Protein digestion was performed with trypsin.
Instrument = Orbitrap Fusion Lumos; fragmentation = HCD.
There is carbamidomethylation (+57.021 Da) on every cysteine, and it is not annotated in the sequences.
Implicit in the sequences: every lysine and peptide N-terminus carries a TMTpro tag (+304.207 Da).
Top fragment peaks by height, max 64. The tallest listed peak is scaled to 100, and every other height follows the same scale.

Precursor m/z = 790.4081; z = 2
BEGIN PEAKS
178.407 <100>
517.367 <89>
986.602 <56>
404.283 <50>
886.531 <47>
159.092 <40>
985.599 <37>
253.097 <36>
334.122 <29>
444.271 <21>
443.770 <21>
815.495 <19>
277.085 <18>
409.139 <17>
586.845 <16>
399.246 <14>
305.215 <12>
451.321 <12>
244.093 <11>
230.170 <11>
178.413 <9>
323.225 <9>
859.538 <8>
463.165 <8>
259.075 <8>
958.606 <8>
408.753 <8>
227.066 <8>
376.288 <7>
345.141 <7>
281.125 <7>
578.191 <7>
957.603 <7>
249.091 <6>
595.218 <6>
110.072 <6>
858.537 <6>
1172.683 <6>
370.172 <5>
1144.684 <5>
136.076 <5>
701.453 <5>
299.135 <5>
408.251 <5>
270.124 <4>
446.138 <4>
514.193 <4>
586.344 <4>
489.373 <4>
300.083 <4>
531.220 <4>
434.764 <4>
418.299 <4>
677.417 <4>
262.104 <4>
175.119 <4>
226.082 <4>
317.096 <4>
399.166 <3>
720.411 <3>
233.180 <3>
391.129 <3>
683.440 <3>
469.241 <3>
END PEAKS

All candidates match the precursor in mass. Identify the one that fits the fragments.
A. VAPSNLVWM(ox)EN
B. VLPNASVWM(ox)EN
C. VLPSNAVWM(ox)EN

Option C. How many b and y ions does each candidate match? 6 for A, 7 for B and 9 for C.

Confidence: 0.99
Interpreted peaks: y2 (262.104) | y3 (409.139) | y4 (595.218) | b1 (404.283) | b2 (517.367) | b4 (701.453) | b5 (815.495) | b6 (886.531) | b7 (985.599) | y2-18 (244.093) | y3-64 (345.141) | y3-18 (391.129) | y4-64 (531.220) | y4-17 (578.191) | b4-18 (683.440) | a1 (376.288) | a2 (489.373) | a6 (858.537) | a7 (957.603) | internal PSN-18 (281.125) | internal PSN (299.135) | internal PSNA (370.172) | internal WM(ox)E (463.165) | internal PSNAV (469.241) | Imm-W (159.092) | cleaved tag (305.215)